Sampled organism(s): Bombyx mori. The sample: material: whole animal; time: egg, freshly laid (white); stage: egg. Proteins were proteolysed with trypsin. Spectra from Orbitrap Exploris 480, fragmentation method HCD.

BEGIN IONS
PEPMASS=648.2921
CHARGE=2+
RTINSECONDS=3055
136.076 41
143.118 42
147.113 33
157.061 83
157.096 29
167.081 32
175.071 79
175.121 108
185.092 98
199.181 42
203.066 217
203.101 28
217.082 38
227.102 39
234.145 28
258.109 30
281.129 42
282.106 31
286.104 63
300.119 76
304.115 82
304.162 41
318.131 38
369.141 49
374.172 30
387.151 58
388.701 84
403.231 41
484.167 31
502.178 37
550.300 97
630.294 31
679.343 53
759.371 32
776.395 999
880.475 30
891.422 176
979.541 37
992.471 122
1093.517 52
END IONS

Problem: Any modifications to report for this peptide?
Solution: No modification to report.

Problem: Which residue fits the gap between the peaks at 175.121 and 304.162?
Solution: Peak-to-peak difference 129.041; matches glutamate (E), residue mass 129.043.

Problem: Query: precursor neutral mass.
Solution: Taking the proton mass 1.00728 off the m/z and then multiplying by 2 gives 1294.570 Da.

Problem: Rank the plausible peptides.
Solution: {"SDTTDPEFVER": 0.99}

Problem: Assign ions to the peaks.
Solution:
a2	175.07
y1	175.12
internal-TT-H2O	185.09
b2	203.07
internal-TT	203.10
internal-DT	217.08
internal-PE	227.10
b3-H2O	286.10
internal-DTT-H2O	300.12
b3	304.12
y2	304.16
internal-DTT	318.13
internal-PEF	374.17
b4-H2O	387.15
y6++	388.70
y3	403.23
b5-H2O	502.18
y4	550.30
y5	679.34
y6-NH3	759.37
y6	776.40
y7	891.42
y8	992.47
y9	1093.52

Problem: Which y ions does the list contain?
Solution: y1, y2, y3, y4, y5, y6, y7, y8 and y9.